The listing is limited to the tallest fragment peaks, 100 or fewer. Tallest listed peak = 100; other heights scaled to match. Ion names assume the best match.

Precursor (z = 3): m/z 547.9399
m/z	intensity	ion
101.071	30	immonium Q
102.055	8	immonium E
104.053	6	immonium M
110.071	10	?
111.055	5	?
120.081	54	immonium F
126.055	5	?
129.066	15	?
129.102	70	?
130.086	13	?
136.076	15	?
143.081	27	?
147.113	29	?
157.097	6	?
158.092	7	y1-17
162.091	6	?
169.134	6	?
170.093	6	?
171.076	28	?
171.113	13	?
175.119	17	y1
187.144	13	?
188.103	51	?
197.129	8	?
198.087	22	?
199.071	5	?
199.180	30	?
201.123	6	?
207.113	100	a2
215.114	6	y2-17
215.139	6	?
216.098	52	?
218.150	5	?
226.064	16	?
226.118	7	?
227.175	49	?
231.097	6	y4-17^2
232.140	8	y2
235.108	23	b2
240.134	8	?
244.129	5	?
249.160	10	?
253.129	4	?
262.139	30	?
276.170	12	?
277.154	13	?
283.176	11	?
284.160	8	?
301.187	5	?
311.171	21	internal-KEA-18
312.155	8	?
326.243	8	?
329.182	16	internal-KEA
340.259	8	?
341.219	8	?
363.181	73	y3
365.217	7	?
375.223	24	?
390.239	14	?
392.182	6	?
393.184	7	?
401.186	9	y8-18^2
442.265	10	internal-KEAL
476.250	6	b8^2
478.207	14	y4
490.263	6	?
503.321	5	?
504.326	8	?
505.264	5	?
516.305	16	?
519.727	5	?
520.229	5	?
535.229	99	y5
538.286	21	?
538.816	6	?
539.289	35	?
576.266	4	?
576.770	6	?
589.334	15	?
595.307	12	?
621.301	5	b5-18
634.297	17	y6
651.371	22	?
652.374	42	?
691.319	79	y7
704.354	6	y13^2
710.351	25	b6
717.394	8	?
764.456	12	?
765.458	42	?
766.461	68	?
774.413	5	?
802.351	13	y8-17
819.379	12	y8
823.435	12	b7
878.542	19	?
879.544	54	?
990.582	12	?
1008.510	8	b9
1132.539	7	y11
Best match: SFFKEALQGVGDMGR
Est. probability: 0.99
Bond coverage: 11 of 14
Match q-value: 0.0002
Protein's organism: Homo sapiens
Neutral mass: 1640.798 Da
Stretches of unproven order: S1-F2, F3-K4, E5-A6

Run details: Organisms in this study: Homo sapiens and Mycobacterium tuberculosis H37Rv. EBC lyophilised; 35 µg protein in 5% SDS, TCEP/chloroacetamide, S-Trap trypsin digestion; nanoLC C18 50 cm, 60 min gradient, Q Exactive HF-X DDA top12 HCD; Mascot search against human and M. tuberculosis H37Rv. Conditions of this sample: material: exhaled breath condensate; extract: total protein, trypsin digest. Protease used: trypsin. Mass spectrometer: Q Exactive HF-X.